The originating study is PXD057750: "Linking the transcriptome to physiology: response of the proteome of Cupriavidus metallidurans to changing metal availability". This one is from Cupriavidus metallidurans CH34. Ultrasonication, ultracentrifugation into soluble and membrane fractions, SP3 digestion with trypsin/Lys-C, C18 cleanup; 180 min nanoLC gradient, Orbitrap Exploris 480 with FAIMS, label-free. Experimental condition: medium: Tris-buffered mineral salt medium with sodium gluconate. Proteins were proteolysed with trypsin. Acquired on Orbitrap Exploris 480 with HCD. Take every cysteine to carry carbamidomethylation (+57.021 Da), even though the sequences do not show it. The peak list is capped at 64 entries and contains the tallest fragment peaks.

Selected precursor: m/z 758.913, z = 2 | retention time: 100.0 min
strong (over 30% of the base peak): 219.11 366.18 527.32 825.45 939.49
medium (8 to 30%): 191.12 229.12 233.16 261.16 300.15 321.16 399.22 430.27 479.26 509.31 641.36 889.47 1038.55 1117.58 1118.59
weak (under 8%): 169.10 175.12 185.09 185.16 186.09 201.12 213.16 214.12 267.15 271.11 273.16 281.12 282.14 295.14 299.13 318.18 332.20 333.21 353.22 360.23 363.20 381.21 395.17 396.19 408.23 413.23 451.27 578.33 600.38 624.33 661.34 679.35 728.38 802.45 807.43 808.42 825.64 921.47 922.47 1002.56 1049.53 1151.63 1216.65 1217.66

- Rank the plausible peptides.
  AFFLVNPSNPPSVK
Reliability: 0.99
Runners-up: n/a

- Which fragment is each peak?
  185.09 → internal-PS
185.16 → internal-LV-28
191.12 → a2
213.16 → internal-LV
214.12 → internal-VN
219.11 → b2
233.16 → internal-FL-28
261.16 → internal-FL
267.15 → internal-FF-28
281.12 → internal-NPS-18
282.14 → internal-PPS
295.14 → internal-FF
299.13 → internal-NPS
333.21 → y3
360.23 → internal-FLV
366.18 → b3
381.21 → internal-PPSV
396.19 → internal-PSNP
408.23 → internal-FFL
413.23 → y8^2
430.27 → y4
451.27 → a4
479.26 → b4
509.31 → y5-18
527.32 → y5
578.33 → b5
624.33 → y6-17
641.36 → y6
807.43 → y8-18
808.42 → y8-17
825.45 → y8
921.47 → y9-18
922.47 → y9-17
939.49 → y9
1038.55 → y10
1151.63 → y11

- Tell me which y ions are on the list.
  y3, y4, y5, y6, y8, y9, y10 and y11.

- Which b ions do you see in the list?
  b2, b3, b4 and b5.

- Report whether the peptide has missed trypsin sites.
  Count: 0.

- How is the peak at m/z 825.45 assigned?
  It is y8 at m/z 825.45: the last 8 residues (PSNPPSVK), charge 1+.